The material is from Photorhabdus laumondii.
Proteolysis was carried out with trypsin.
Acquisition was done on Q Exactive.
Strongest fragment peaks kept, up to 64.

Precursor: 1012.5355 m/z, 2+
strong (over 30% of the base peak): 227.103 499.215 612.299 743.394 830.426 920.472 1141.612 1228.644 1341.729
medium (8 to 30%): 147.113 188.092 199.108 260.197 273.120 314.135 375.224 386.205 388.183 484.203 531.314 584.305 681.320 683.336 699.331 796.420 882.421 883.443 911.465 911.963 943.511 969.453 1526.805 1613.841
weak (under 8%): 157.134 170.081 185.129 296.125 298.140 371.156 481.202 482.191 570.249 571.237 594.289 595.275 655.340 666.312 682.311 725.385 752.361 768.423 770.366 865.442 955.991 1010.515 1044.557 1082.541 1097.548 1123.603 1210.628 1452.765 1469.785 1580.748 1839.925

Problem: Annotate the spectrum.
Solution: 147.11 (y1), 260.20 (y2), 375.22 (y3), 531.31 (y5), 743.39 (y7), 830.43 (y8), 943.51 (y9), 1044.56 (y10), 1141.61 (y11), 1228.64 (y12), 1341.73 (y13), 1469.79 (y14), 1526.81 (y15), 1613.84 (y16), 1839.93 (y18), 920.47 (y18^2+), 955.99 (y19^2+), 185.13 (b2), 683.34 (b7), 796.42 (b8), 725.39 (y7-H2O), 1123.60 (y11-H2O), 1210.63 (y12-H2O), 1452.77 (y14-NH3), 911.47 (y18-H2O^2+), 911.96 (y18-NH3^2+), 666.31 (b7-NH3), 865.44 (b9-H2O), 157.13 (a2), 655.34 (a7), 768.42 (a8), 199.11 (internal-PT), 227.10 (internal-PE), 273.12 (internal-SGQ), 296.13 (internal-PES-H2O), 298.14 (internal-APE), 314.14 (internal-PES), 371.16 (internal-PESG), 386.21 (internal-SGQI), 484.20 (internal-PDGVD), 499.22 (internal-PESGQ), 612.30 (internal-PESGQI)

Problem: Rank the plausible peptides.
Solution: {"IAPESGQISPTLSPDGVDIK": "99%"}

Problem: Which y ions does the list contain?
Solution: y1, y2, y3, y5, y7, y8, y9, y10, y11, y12, y13, y14, y15, y16, y18 and y19.

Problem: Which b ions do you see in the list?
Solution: b2, b7 and b8.